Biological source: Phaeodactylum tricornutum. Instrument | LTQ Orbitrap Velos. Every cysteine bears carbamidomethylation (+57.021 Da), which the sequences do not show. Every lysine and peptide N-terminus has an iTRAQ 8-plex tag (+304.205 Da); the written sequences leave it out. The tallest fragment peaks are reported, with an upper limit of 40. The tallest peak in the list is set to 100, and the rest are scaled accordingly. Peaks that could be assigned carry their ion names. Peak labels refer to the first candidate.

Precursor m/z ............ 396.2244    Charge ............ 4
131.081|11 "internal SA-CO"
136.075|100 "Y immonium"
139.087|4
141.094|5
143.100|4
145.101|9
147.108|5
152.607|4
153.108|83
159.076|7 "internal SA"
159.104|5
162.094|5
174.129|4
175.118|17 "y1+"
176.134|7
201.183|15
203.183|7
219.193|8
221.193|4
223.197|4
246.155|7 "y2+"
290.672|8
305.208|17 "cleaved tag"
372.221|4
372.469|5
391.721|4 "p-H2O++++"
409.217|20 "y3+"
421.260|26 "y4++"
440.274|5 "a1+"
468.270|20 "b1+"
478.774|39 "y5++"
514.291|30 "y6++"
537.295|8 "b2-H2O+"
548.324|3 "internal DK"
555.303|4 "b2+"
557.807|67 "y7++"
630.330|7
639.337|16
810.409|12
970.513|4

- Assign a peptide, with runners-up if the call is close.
  YSADKYAR
Probability correct: 0.99

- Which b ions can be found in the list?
  b1 and b2.

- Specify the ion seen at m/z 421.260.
  Assignment for m/z 421.260: y4++, i.e. the last 4 residues (KYAR), charge 2+.